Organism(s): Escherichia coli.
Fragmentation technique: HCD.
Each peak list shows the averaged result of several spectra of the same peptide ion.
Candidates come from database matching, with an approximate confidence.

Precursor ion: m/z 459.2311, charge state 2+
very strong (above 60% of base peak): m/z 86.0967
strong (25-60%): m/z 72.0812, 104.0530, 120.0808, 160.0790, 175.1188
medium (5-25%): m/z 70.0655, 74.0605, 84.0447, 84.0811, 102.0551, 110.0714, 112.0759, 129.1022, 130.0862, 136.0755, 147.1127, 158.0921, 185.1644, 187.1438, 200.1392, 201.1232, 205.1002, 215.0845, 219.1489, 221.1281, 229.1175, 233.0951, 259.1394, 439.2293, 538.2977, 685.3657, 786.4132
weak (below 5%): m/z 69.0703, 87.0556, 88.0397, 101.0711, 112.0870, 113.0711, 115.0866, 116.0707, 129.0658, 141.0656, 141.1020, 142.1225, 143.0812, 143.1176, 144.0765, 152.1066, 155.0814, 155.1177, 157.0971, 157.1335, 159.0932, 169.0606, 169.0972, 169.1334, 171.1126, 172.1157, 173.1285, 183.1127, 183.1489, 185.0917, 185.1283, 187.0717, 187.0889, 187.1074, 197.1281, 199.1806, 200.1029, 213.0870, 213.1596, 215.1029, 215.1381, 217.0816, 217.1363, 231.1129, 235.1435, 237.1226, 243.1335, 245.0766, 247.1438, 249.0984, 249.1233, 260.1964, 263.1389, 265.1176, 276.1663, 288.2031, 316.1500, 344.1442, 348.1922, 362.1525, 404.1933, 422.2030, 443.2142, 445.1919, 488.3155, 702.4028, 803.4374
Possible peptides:
#1 MTFVYTR [very high, 99%]
Matched intensity: 38%
Protein's organism: Escherichia coli
Order taken from the database: none
Fragment matches:
72.0812: immonium V
74.0605: immonium T
104.0530: immonium M
112.0870: immonium R-NH3
120.0808: immonium F
136.0755: immonium Y
158.0921: y1-NH3
175.1188: y1
205.1002: a2
215.0845: b2-H2O
233.0951: b2
259.1394: y2-NH3
276.1663: y2
348.1922: internal TFV
362.1525: b3-H2O
422.2030: y3-NH3
439.2293: y3
538.2977: y4
685.3657: y5
786.4132: y6